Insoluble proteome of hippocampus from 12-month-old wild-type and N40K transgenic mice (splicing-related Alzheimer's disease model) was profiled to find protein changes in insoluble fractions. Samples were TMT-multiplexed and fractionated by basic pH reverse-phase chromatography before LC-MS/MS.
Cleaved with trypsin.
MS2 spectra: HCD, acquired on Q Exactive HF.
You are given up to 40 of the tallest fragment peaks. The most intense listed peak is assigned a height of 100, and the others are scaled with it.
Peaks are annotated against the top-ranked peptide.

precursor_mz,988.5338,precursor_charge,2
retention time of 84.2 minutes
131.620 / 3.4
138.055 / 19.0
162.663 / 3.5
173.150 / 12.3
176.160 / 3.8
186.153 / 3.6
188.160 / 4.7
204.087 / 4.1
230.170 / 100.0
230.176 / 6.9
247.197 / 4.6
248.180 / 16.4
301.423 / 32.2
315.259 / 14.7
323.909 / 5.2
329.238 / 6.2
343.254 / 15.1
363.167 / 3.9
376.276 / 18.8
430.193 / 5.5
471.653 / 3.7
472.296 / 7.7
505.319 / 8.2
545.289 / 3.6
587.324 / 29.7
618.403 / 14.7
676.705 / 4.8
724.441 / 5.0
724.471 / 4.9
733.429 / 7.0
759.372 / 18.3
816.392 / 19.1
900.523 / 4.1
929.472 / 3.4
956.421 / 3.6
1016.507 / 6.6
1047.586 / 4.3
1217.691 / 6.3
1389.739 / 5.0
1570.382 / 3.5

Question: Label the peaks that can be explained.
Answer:
ion	m/z
y1	376.276
y2	505.319
y3	618.403
y4	733.429
y7	1047.586
y9	1217.691
y11	1389.739
b1	343.254
b2	472.296
b3	587.324
b5	759.372
b6	816.392
b7	929.472
b8	1016.507
a1	315.259
internal-SLND	430.193
whole tag	230.170

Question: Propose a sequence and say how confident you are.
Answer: (tmt)-LEDGDGISLNDIEK(tmt)
How sure: 0.99
Other candidates: none

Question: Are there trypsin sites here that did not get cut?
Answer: None.

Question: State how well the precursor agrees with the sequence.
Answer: Calculated m/z 988.5330 implies an error of +0.8 ppm.

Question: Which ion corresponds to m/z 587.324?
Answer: What appears at m/z 587.324 is b3, namely the first 3 residues (LED), charge 1+.